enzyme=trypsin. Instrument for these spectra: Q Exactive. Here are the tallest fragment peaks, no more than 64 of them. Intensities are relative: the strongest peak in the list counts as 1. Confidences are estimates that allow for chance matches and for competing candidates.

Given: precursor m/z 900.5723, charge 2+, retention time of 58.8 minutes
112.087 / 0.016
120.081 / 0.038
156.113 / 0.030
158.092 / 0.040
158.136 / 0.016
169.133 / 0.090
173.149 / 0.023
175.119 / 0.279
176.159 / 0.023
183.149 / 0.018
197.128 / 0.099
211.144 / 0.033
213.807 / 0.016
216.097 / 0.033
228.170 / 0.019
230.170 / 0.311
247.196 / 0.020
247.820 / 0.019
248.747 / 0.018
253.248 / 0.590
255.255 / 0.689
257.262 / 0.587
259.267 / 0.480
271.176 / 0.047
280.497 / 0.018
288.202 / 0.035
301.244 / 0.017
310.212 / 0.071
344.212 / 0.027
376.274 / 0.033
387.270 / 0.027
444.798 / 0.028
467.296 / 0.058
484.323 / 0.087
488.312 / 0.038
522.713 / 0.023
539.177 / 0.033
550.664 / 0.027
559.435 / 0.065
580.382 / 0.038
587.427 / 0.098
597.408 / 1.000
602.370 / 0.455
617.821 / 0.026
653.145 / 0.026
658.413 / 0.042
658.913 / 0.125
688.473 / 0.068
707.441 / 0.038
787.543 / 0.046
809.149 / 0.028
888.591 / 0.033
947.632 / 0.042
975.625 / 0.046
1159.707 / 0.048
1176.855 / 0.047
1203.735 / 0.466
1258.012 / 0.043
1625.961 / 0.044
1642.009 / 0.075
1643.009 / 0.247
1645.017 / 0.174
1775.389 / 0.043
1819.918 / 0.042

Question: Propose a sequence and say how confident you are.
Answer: (tmt)-K(tmt)TVTSLDLPVLR [99%]

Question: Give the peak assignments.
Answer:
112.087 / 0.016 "immonium R-17"
120.081 / 0.038 "?"
156.113 / 0.030 "?"
158.092 / 0.040 "y1-17"
158.136 / 0.016 "?"
169.133 / 0.090 "int(PV-28)"
173.149 / 0.023 "?"
175.119 / 0.279 "y1"
176.159 / 0.023 "?"
183.149 / 0.018 "int(LP-28)"
197.128 / 0.099 "int(PV)"
211.144 / 0.033 "int(LP)"
213.807 / 0.016 "?"
216.097 / 0.033 "?"
228.170 / 0.019 "?"
230.170 / 0.311 "whole tag"
247.196 / 0.020 "?"
247.820 / 0.019 "?"
248.747 / 0.018 "?"
253.248 / 0.590 "?"
255.255 / 0.689 "?"
257.262 / 0.587 "?"
259.267 / 0.480 "?"
271.176 / 0.047 "y2-17"
280.497 / 0.018 "?"
288.202 / 0.035 "y2"
301.244 / 0.017 "?"
310.212 / 0.071 "int(LPV)"
344.212 / 0.027 "?"
376.274 / 0.033 "?"
387.270 / 0.027 "y3"
444.798 / 0.028 "?"
467.296 / 0.058 "y4-17"
484.323 / 0.087 "y4"
488.312 / 0.038 "?"
522.713 / 0.023 "?"
539.177 / 0.033 "?"
550.664 / 0.027 "?"
559.435 / 0.065 "a1"
580.382 / 0.038 "y5-17"
587.427 / 0.098 "b1"
597.408 / 1.000 "y5"
602.370 / 0.455 "b7^2+"
617.821 / 0.026 "?"
653.145 / 0.026 "?"
658.413 / 0.042 "?"
658.913 / 0.125 "b8^2+"
688.473 / 0.068 "b2"
707.441 / 0.038 "b9^2+"
787.543 / 0.046 "b3"
809.149 / 0.028 "?"
888.591 / 0.033 "b4"
947.632 / 0.042 "a5"
975.625 / 0.046 "b5"
1159.707 / 0.048 "?"
1176.855 / 0.047 "?"
1203.735 / 0.466 "b7"
1258.012 / 0.043 "?"
1625.961 / 0.044 "?"
1642.009 / 0.075 "?"
1643.009 / 0.247 "?"
1645.017 / 0.174 "?"
1775.389 / 0.043 "?"
1819.918 / 0.042 "?"

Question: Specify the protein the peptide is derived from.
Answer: Legumin A2 (LEGA2, P15838, Pisum sativum), residues 367 to 378 (other genes whose proteins hold it: 5).

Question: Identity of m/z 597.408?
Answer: Ion: y5. m/z: 597.408. Corresponds to the last 5 residues (LPVLR), charge 1+.

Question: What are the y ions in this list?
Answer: y1, y2, y3, y4 and y5.

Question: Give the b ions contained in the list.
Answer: b1, b2, b3, b4, b5, b7, b8 and b9.